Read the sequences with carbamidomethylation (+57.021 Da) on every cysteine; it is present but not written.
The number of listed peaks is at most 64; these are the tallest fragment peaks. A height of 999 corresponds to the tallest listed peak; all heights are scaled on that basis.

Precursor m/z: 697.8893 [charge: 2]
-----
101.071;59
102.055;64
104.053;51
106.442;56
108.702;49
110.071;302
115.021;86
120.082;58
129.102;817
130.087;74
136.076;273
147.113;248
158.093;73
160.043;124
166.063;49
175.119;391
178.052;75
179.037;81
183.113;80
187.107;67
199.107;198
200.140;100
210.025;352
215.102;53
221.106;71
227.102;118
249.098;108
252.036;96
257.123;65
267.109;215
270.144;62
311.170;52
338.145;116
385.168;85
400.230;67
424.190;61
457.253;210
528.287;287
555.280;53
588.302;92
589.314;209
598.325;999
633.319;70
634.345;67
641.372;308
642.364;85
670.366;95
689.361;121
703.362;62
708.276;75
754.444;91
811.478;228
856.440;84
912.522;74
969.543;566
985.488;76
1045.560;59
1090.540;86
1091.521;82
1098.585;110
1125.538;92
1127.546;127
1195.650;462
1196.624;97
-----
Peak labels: no ion series assigned
Putative peptide: unidentified
Measured neutral mass: 1393.764 Da

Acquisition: enzyme=trypsin. The spectra were recorded on Q Exactive HF.